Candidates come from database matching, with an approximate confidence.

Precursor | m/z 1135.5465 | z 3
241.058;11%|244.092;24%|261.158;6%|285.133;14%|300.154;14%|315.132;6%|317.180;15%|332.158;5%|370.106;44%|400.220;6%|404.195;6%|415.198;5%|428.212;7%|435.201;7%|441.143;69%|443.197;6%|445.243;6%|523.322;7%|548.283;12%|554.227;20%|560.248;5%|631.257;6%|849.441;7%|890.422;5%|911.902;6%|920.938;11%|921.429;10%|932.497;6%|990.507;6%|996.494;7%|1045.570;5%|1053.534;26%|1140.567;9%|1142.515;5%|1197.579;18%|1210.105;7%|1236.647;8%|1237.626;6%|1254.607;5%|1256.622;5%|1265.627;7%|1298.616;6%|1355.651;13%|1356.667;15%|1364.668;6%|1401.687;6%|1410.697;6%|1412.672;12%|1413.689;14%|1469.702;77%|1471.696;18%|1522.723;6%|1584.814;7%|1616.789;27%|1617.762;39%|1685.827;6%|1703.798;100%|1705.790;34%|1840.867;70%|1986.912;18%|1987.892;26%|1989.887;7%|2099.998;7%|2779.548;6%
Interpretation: LADQC[Carbamidomethyl]TGLQGFLLFHSFGGGTGSGFTSLLMER
Match probability: 45%
Also possible: LADQC[Carbamidomethyl]TGLQGFLIFHSFGGGTGSGFTSLLMER 45%
Matched peaks (top candidate): y_17 1703.798, y_15 1469.702, y_18 1840.867, y_16 1616.789, y_19 1987.892, y_9 1053.534, internal-DQ 244.092, y_11 1197.579, internal-FH 285.133, b_3 300.154, y_13 1355.651, y_14 1412.672, y_4 548.283, y_18++ 920.938, y_10 1140.567, b_4 428.212, y_3 435.201, y_7 849.441, a_4 400.220, internal-SLLM 445.243, internal-FL 261.158, y_12 1298.616

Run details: Sample organism: Schistosoma mansoni. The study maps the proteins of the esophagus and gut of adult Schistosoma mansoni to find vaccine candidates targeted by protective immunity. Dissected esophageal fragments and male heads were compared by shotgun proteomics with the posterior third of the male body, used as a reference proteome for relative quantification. Experimental condition: material: male head; time: adult, 45 days after mouse infection; sex: male. Cleavage enzyme: trypsin.